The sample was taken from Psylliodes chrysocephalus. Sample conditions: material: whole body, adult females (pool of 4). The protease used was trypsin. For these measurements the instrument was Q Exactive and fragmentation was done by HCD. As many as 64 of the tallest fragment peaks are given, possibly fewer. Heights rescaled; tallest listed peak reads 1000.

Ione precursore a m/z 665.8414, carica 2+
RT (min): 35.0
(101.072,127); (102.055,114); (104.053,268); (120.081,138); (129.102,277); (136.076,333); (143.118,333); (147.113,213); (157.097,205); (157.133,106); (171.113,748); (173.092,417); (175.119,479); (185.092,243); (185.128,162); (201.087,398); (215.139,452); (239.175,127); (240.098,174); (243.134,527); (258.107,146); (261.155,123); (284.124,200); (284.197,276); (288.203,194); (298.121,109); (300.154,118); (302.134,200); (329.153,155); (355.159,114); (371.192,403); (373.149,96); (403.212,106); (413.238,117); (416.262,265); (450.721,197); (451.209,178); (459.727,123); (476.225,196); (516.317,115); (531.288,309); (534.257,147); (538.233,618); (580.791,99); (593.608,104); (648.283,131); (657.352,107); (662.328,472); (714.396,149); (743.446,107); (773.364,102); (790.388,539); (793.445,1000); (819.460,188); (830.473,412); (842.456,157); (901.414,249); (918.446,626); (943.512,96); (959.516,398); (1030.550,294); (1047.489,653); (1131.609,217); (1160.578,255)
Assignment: VALEQQMDQLR
Estimated probability: 0.99
Elemental formula: C55H95N17O19S | Calculated mass: 1329.6711 Da | Explained intensity: 43% | Bond coverage: 9 of 10 | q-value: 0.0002 | Protein: Kinesin-like protein (PSYICH_LOCUS12063, A0A9P0D776) | Position in protein: 721-731 | Organism: Psylliodes chrysocephalus | Measured neutral mass: 1329.668 Da | Residues whose order the peaks leave open: V1-A2
Marked peaks: 101.072 (imm Q), 102.055 (imm E), 104.053 (imm M), 143.118 (a2), 171.113 (b2), 175.119 (y1), 284.197 (b3), 288.203 (y2), 371.192 (internal-LEQ), 413.238 (b4), 416.262 (y3), 450.721 (y7-H2O²⁺), 451.209 (y7-NH3²⁺), 459.727 (y7²⁺), 531.288 (y4), 580.791 (y9²⁺), 662.328 (y5), 773.364 (y6-NH3), 790.388 (y6), 901.414 (y7-NH3), 918.446 (y7), 1047.489 (y8), 1160.578 (y9)